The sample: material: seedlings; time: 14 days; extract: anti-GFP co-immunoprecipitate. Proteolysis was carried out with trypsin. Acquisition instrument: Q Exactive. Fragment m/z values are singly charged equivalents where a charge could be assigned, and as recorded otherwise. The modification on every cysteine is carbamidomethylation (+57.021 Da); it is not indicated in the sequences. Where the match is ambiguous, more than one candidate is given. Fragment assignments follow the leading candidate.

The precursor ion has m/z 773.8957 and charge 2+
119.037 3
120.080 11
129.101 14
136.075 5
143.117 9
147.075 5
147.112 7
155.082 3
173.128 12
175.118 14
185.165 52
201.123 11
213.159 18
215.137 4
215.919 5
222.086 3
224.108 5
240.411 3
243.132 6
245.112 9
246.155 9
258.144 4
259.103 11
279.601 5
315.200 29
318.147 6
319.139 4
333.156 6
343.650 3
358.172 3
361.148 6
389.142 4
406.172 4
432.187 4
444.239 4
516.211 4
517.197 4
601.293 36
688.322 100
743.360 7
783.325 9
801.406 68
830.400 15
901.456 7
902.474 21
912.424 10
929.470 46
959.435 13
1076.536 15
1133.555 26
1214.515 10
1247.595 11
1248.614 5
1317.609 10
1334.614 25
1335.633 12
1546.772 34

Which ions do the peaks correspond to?
175.118 is y1 +R, 246.155 is y2 +A, 601.293 is y5 +PEE, 688.322 is y6 +S, 801.406 is y7 +I, 929.470 is y8 +Q, 1076.536 is y9 +F, 1133.555 is y10 +G, 1247.595 is y11 +N, 213.159 is b2 +VI, 358.172 is y3-NH3, 1317.609 is y12-NH3, 185.165 is a2, 1546.772 is parent, 173.128 is int(IS-CO), 201.123 is int(IS), 259.103 is int(SNG), 319.139 is int(NGF), 333.156 is int(GFQ), 406.172 is int(SNGF), 120.080 is imm F

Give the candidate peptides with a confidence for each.
VISNGFQISPEEAR, secure, 99%

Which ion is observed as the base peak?
The ion at m/z 688.322 is y6, corresponding to the last 6 residues (SPEEAR), charge 1+.

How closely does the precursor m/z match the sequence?
Error -1.2 ppm vs. calculated m/z 773.8966.

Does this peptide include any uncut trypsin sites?
It has none.

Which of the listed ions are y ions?
y1, y2, y5, y6, y7, y8, y9, y10 and y11.